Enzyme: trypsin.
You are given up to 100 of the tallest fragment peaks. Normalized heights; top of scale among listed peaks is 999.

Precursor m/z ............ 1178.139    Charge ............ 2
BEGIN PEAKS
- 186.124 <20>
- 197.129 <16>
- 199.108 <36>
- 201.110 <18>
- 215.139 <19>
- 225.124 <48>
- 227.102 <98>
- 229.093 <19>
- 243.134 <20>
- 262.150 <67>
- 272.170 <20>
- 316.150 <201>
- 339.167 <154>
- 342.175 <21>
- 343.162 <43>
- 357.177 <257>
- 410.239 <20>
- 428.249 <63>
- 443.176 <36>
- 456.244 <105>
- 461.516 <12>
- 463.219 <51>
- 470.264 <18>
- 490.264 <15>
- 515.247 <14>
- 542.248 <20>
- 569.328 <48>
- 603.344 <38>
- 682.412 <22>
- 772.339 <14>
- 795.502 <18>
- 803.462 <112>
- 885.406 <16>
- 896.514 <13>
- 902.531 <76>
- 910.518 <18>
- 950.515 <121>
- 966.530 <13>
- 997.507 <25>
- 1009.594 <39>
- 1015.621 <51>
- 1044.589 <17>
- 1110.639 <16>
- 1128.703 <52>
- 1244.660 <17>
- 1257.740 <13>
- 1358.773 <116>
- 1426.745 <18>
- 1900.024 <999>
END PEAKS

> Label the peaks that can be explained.
262.150 is y2+; 490.264 is y4+; 603.344 is y5+; 803.462 is y7+; 902.531 is y8+; 1015.621 is y9+; 1128.703 is y10+; 1257.740 is y11+; 1358.773 is y12+; 1900.024 is y17+; 950.515 is y17++; 243.134 is b2+; 357.177 is b3+; 456.244 is b4+; 225.124 is b2-H2O+; 339.167 is b3-H2O+; 215.139 is a2+; 428.249 is a4+; 197.129 is internal-VP; 199.108 is internal-PE-CO; 227.102 is internal-PE; 316.150 is internal-TDV; 443.176 is internal-PETD; 542.248 is internal-PETDV

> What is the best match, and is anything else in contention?
ELNVPETDVTELLVSLILDSR (very high, 99%)

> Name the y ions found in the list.
y2, y4, y5, y7, y8, y9, y10, y11, y12 and y17.

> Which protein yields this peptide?
COP9 signalosome complex subunit 2 (CSN2, Q8W207), residues 373 to 393; it is shared, with other genes numbering 1.

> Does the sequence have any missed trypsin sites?
Missed cleavages: none.